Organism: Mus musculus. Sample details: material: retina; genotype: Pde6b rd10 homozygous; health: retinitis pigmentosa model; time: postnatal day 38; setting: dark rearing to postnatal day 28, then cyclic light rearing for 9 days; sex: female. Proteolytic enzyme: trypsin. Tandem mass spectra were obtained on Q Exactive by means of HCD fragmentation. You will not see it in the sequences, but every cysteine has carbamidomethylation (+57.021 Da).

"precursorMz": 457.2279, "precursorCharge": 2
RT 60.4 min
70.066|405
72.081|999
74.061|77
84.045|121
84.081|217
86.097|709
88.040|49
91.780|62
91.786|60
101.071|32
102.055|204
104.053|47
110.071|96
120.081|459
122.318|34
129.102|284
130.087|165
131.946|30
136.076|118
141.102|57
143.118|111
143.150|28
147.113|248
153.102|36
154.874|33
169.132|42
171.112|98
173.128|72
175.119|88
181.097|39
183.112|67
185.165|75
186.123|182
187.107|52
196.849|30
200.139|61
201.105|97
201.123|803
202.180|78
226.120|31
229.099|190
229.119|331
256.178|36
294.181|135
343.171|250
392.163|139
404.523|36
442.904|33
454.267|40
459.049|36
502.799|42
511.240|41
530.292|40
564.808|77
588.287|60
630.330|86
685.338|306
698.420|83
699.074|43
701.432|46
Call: VEPMYFK (prob. 0.80)
Measured neutral mass: 912.441 Da
Fragment annotation: 147.11: y1, 294.18: y2, 588.29: y4, 685.34: y5, 343.17: y5++, 229.12: b2, 129.10: y1-H2O, 130.09: y1-NH3, 201.12: a2, 201.11: int PM-CO, 229.10: int PM, 392.16: int PMY, 70.07: imm P, 72.08: imm V, 84.05: imm E-H2O, 84.08: imm K-NH3, 102.06: imm E, 104.05: imm M, 120.08: imm F, 136.08: imm Y